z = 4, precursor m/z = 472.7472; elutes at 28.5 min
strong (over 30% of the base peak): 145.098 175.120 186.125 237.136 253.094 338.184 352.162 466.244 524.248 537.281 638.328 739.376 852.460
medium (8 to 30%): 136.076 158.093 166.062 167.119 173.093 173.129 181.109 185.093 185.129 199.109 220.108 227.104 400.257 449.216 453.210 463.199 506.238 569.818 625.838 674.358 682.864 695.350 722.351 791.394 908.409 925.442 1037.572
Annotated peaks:
  175.120 y1
  338.184 y2
  466.244 y3
  537.281 y4
  638.328 y5
  739.376 y6
  852.460 y7
  1037.572 y9
  569.818 y10 2+
  682.864 y12 2+
  173.093 b2
  524.248 b5
  908.409 b9
  158.093 y1-NH3
  449.216 y3-NH3
  722.351 y6-NH3
  674.358 y12-NH3 2+
  506.238 b5-H2O
  145.098 a2
  186.125 int GK
  199.109 int PE-CO
  227.104 int PE
  237.136 int VH
  253.094 int HD
  352.162 int VHD
  400.257 int TGKL
  453.210 int TVHD
  136.076 immonium Y
Peptide: ATVHDPETGKLTTAQYR
Certainty: 99%
Modified residues: none
Chemical formula: C81H130N24O28
Monoisotopic mass: 1886.9486 Da
Share of listed intensity explained: 86%
Bonds covered: 12 of 16
Neutral mass: 1886.960 Da
Stretches of unproven order: A1-T2, V3-D5, P6-E7

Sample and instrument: In terms of species, the sample is from Homo sapiens. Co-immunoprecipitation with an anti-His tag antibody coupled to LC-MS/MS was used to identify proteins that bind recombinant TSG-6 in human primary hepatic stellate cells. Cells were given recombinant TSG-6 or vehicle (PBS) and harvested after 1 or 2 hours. Experimental condition: material: primary hepatic stellate cells; treatment: recombinant His-tagged TSG-6; time: 2 h; extract: anti-His tag co-immunoprecipitation. The digesting enzyme was trypsin. These are HCD spectra acquired on Orbitrap Fusion.